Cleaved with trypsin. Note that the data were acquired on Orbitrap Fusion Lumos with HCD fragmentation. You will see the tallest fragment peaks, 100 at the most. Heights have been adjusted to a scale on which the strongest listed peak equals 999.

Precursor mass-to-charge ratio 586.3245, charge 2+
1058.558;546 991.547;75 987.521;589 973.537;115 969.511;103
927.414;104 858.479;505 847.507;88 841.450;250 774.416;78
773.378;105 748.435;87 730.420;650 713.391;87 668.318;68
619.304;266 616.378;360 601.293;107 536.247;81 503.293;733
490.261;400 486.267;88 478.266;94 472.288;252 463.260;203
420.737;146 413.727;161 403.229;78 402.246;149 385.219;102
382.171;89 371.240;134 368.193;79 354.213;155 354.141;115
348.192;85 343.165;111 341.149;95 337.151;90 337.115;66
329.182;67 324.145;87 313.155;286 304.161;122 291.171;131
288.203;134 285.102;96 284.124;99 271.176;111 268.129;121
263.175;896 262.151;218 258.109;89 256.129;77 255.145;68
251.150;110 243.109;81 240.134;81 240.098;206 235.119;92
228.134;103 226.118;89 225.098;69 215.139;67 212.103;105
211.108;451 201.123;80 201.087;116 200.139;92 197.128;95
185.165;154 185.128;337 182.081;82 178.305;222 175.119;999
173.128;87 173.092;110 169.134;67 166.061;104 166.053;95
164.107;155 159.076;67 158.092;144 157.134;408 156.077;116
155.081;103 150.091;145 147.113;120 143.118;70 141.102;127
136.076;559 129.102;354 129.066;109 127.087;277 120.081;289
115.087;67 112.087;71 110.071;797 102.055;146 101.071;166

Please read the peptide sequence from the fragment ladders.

Precursor (2+) at m/z 586.3245: neutral mass 1170.634 Da.

The y series is read from the C-terminus and starts from water plus a proton (19.018):
y1 175.119: +156.101 = R
y2 288.203: +113.084 = L/I
y3 402.246: +114.043 = N
y4 503.293: +101.047 = T
y5 616.378: +113.085 = L/I
y6 730.420: +114.042 = N
y7 858.479: +128.059 = Q
y8 987.521: +129.042 = E
y9 1058.558: +71.037 = A
Spacing between the final y ion and MH+: 113.08 = L/I

IAEQNITNLR matches; calculated mass 1170.636 Da. Caveat: nothing in these steps tells L from I.

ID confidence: 0.99
Interpreted peaks:
175.119	y(1)
288.203	y(2)
402.246	y(3)
503.293	y(4)
616.378	y(5)
730.420	y(6)
858.479	y(7)
987.521	y(8)
1058.558	y(9)
185.128	b(2)
158.092	y(1)-17
271.176	y(2)-17
385.219	y(3)-17
486.267	y(4)-17
713.391	y(6)-17
841.450	y(7)-17
420.737	y(7)-18^2+
969.511	y(8)-18
157.134	a(2)
329.182	int(NIT)
101.071	imm(Q)
102.055	imm(E)
112.087	imm(R-17)